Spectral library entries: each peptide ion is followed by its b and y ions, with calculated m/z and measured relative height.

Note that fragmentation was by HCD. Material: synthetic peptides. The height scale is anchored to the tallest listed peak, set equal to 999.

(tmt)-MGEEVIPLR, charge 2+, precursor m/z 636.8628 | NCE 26
175.12 749 y1
361.21 260 b1
385.26 280 y3
418.23 50 b2
498.34 60 y4
547.27 220 b3
597.41 320 y5
676.32 380 b4
726.45 180 y6
775.39 470 b5
855.49 50 y7
888.47 999 b6
912.51 420 y8
985.52 50 b7
1098.61 400 b8

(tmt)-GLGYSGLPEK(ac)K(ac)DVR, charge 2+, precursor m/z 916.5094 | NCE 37
175.12 250 y1
274.19 999 y2
287.19 250 b1
389.21 40 y3
400.28 120 b2
457.30 130 b3
559.32 20 y4
620.36 70 b4
707.39 60 b5
729.43 70 y5
764.41 170 b6
877.50 140 b7
955.52 80 y7
1068.60 10 y8
1103.59 30 b9
1125.63 30 y9
1212.66 30 y10
1432.74 20 y12

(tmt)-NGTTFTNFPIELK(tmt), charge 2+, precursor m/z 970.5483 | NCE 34
344.21 370 b1
376.28 889 y1
401.23 150 b2
489.36 599 y2
502.28 280 b3
603.33 290 b4
618.40 370 y3
731.49 40 y4
750.40 230 b5
828.54 999 y5
851.45 180 b6
965.49 460 b7
975.61 260 y6
1089.65 120 y7
1112.56 400 b8
1190.70 110 y8
1209.61 20 b9
1322.69 50 b10
1337.77 60 y9
1438.81 40 y10
1451.74 80 b11
1539.86 20 y11
1564.82 20 b12
1596.88 30 y12

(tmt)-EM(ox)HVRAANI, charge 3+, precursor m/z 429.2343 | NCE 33
132.10 200 y1
246.14 27 y2
322.16 80 b3 2+
359.21 173 b1
371.69 27 b4 2+
390.73 13 y7 2+
449.74 80 b5 2+
485.26 80 b6 2+
506.25 67 b2
520.78 333 b7 2+
544.32 120 y5
577.80 999 b8 2+
643.31 27 b3
780.45 13 y7

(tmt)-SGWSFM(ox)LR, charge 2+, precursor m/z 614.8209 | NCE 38
175.12 999 y1
288.20 222 y2
317.20 259 b1
374.22 148 b2
560.30 358 b3
647.34 703 b4
669.34 25 y5
794.40 579 b5
912.44 37 y7
941.44 111 b6
1054.52 25 b7